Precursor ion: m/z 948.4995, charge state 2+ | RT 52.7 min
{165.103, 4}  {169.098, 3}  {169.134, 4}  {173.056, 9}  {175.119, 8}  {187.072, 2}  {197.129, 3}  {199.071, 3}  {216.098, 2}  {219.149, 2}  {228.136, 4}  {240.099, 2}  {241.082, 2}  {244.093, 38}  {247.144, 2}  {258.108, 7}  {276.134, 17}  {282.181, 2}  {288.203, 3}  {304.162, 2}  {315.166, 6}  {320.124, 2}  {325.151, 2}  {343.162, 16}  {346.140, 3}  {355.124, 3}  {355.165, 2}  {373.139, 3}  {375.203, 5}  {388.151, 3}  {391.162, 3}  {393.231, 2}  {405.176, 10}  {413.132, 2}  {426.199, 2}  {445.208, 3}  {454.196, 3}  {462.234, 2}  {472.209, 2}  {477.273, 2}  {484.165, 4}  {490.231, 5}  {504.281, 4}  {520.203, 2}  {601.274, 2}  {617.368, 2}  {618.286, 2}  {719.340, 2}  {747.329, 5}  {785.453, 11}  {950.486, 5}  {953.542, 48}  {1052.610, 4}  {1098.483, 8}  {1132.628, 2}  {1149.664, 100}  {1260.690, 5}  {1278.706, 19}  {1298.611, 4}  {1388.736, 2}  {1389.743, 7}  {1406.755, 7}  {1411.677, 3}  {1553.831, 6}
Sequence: DGAVFQEPVPAPALTVER (secure)
Modifications: none
Elemental formula: C85H134N22O27
Monoisotopic mass: 1894.9789 Da
Error: +2.9 ppm
Share of listed intensity explained: 83%
Cleavages seen: 13 of 17
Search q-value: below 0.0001
Residues the ladder does not order: D1-G2, P10-A11, P12-A13, T15-V16
Fragment matches: 169.098 internal PA; 169.134 internal PV-CO; 173.056 b2; 175.119 y1; 197.129 internal PV; 216.098 a3; 219.149 internal VF-CO; 228.136 internal GAV; 240.099 internal QE-H2O; 244.093 b3; 247.144 internal VF; 258.108 internal QE; 276.134 internal FQ; 282.181 internal PAL; 304.162 y2; 315.166 a4; 325.151 b4-H2O; 343.162 b4; 375.203 internal VFQ; 405.176 internal FQE; 462.234 a5; 477.273 y9²⁺; 490.231 b5; 504.281 y4; 617.368 y5; 618.286 b6; 719.340 a7; 747.329 b7; 785.453 y7; 953.542 y9; 1052.610 y10; 1132.628 y11-NH3; 1149.664 y11; 1260.690 y12-H2O; 1278.706 y12; 1389.743 y13-NH3; 1406.755 y13; 1553.831 y14

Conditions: Species sampled: Streptomyces peucetius subsp. caesius. Cleaved with trypsin. Instrument: Q Exactive HF; fragmentation: HCD.